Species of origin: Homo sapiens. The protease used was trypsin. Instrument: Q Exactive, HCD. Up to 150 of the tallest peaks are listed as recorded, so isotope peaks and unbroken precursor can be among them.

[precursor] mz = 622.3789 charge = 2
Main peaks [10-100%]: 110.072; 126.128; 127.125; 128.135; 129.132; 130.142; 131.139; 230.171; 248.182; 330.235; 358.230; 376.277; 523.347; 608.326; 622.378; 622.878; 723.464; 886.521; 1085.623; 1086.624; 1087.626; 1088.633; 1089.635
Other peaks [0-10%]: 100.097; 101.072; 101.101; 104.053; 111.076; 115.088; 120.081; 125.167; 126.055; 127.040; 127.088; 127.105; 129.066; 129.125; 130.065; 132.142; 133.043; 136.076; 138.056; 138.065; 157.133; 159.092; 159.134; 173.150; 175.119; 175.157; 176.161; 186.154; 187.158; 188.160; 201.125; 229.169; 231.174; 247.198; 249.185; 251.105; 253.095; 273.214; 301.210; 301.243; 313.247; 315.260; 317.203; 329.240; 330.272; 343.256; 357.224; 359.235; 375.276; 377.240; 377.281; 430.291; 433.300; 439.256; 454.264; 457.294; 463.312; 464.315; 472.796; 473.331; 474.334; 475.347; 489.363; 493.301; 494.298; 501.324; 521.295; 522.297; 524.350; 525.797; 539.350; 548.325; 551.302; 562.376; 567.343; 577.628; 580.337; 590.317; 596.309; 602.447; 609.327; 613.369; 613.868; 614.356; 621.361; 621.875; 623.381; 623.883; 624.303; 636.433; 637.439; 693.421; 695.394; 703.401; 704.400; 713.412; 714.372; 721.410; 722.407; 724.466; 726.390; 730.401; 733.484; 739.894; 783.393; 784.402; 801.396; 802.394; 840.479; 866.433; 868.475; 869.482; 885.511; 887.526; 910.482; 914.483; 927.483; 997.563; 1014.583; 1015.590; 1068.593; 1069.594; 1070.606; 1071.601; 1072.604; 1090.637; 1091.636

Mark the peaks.
ion	m/z
imm. F	120.081
reporter	126.128
reporter	127.125
reporter	128.135
reporter	129.125
reporter	129.132
reporter	130.142
reporter	131.139
reporter isotope	132.142
tag ion	230.171
tag ion isotope	231.174
y1	376.277
b1	377.240
y1 isotope	377.281
a3	493.301
b3	521.295
b3 isotope	522.297
y2	523.347
y2 isotope	524.350
b4-H2O	590.317
b4	608.326
b4 isotope	609.327
parent-H2O 2+	613.369
parent-NH3 2+	613.868
parent 2+	622.378
parent 2+ isotope	622.878
parent 2+ 2nd isotope	623.381
parent 2+ 3rd isotope	623.883
y3	636.433
y3 isotope	637.439
a5	693.421
b5-H2O	703.401
b5-H2O isotope	704.400
b5	721.410
b5 isotope	722.407
y4	723.464
y4 isotope	724.466
a6	840.479
b6	868.475
b6 isotope	869.482

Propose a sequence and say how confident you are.
[TMT6plex]-FGSSLFK[TMT6plex], 90%